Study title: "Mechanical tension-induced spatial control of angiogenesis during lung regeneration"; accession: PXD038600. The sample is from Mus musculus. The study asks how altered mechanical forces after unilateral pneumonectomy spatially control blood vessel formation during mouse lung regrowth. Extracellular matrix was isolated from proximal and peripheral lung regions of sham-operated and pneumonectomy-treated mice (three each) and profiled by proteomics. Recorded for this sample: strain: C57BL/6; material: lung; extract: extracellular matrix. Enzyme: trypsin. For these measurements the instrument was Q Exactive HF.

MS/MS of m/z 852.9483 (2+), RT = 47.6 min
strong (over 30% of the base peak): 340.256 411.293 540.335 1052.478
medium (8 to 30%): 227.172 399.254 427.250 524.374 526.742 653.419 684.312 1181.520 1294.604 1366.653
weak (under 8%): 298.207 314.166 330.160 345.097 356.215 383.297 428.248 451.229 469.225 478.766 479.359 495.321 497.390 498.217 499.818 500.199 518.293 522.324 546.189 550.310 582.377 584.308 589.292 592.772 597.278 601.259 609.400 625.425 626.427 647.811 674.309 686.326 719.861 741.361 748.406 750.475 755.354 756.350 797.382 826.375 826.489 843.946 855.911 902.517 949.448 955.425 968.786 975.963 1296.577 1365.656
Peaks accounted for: y3 +YC[+57.0215]R = 498.217, y4 +V = 597.278, y5 +S = 684.312, y6 +A = 755.354, y7 +A = 826.375, y8 +E = 955.425, y9 +P = 1052.478, y9^2+ = 526.742, y10 +E = 1181.520, y11 +L = 1294.604, y11^2+ = 647.811, y12 +A = 1365.656, b2 +LL = 227.172, b3 +I = 340.256, b4 +A = 411.293, b5 +L = 524.374, b6 +E = 653.419, b7 +P = 750.475, y12-H2O^2+ = 674.309, a4 = 383.297, a6 = 625.425, precursor-H2O^2+ = 843.946, int. IALE = 427.250, int. LEPE = 469.225, y12 isotope = 1366.653
Proposed peptides:
* LLIALEPEAASVYC[+57.0215]R (0.99)
Modifications: carbamidomethylation on C14 | Elemental formula: C76H125N19O23S | Calculated monoisotopic mass: 1703.8916 Da | Bond coverage: 11 of 14 | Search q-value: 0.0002 | From protein: Heat shock 70 kDa protein 12B (Hspa12b, Q9CZJ2) | Species: Mus musculus | Precursor neutral mass: 1703.882 Da | Residues whose order the peaks leave open: Y13-R15